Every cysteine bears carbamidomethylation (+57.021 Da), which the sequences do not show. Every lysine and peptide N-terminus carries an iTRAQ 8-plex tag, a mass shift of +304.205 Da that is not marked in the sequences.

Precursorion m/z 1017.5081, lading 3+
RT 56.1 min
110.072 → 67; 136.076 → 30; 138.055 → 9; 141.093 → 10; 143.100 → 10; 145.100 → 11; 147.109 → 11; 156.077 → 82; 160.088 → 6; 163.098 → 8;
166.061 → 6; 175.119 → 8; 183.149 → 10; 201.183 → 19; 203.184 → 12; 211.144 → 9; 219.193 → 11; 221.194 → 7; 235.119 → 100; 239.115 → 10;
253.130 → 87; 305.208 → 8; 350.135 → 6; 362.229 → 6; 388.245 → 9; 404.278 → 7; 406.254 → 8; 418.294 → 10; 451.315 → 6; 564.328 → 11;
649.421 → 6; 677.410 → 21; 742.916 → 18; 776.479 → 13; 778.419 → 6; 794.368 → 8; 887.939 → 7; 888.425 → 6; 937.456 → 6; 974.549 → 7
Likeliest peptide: TTGIVM(ox)DSGDGVTHTVPIYEGYALPH
Confidence: low, 45%
Lower-ranked matches: TTGIVMDSGDGVTHTVP(ox)IYEGYALPH - very low, 10%
Fragment matches (first sequence): 110.072: imm. H, 136.076: imm. Y, 156.077: y1, 183.149: int. PI-CO, 211.144: int. PI, 235.119: y2-H2O, 239.115: int. TH, 253.130: y2, 350.135: int. YEG, 406.254: b1, 564.328: b3, 649.421: a4, 677.410: b4, 776.479: b5, 887.939: b15-H2O²⁺, 937.456: b16-H2O²⁺, 974.549: b7-CH4SO

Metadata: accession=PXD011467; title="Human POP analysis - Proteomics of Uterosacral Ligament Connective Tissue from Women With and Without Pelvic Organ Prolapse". The sample material stems from Homo sapiens. Recorded for this sample: material: uterosacral ligament connective tissue. Cleaved with trypsin. The peptides were measured on Q Exactive.